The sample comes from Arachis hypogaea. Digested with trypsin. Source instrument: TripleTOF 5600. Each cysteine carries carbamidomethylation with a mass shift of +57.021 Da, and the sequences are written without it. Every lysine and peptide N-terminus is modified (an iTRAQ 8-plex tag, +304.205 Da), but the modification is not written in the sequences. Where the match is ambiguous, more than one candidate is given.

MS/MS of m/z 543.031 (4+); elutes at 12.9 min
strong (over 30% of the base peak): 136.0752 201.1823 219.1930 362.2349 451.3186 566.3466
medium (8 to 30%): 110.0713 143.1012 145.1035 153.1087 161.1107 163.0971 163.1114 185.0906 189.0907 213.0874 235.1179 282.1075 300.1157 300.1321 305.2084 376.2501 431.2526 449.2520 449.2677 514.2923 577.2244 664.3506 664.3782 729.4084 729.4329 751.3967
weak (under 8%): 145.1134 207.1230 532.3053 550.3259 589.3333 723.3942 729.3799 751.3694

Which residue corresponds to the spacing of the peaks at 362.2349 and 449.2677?
Peak-to-peak difference 87.0328; matches serine (S), residue mass 87.0320.

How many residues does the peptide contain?
It has 15 residues.

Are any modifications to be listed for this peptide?
No reportable modification.

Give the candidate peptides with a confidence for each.
GSTGGSPDSYNLYDK (0.99)

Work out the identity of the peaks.
imm(Y) = 136.0752, internal-SP = 185.0906, internal-PD = 213.0874, b1 = 362.2349, b2-18 = 431.2526, b2 = 449.2677, y1 = 451.3186, b3-18 = 532.3053, y2 = 566.3466, internal-PDSYN = 577.2244, a6 = 723.3942, y3 = 729.4084, b6 = 751.3967

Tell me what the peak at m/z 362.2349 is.
The peak at m/z 362.2349 is the ion b1, which here means the first residue (G), charge 1+.

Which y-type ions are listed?
y1, y2 and y3.

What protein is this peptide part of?
Cupin type-1 domain-containing protein (Ahy_B03g068481, A0A445AA44), residues 304 to 318; number of other genes with the same peptide: 1.

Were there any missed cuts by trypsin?
Missed cleavages: none.